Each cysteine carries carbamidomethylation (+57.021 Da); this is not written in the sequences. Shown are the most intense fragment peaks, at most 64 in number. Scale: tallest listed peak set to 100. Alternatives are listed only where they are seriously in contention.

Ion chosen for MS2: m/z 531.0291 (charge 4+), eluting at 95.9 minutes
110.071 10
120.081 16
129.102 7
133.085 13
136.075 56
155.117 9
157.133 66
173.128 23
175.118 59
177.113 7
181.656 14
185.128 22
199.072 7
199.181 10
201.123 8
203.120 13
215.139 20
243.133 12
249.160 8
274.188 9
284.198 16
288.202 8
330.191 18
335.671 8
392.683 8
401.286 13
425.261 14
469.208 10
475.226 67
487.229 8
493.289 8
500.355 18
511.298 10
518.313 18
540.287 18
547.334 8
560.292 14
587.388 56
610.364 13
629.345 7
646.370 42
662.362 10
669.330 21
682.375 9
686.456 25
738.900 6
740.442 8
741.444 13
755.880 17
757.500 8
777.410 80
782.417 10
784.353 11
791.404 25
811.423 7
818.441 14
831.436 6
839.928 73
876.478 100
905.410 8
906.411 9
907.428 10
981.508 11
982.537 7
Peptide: IESLPASQRDEIIEDLHR 99%
Mods: none
Monoisotopic mass: 2120.0862 Da
Precursor error: +0.5 ppm
Intensity explained: 25%
Organism: Mycobacterium tuberculosis
Residues whose order the peaks leave open: I1-E2, S3-L4, P5-A6, S7-R9, D10-I12, L16-H17
Fragment assignments: 839.93 is y14 2+; 175.12 is y1; 791.40 is b14 2+; 669.33 is y5; 215.14 is a2; 540.29 is y4; 755.88 is y12 2+; 425.26 is y3; 560.29 is y14 3+; 243.13 is b2; 110.07 is immonium H; 782.42 is y6; 487.23 is internal SQRD; 982.54 is b9
Likely co-fragmented peptide: AIVMQMLVR/2 at m/z 530.80, with 185.13 is b2; 274.19 is y2; 284.20 is b3; 518.31 is y4; 646.37 is y5; 777.41 is y6; 876.48 is y7

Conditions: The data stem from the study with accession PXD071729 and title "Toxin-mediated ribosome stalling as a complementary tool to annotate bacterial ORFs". The sample comes from Mycobacterium tuberculosis H37Rv. Enzymatic digestion was performed using trypsin. Instrument = Orbitrap Eclipse.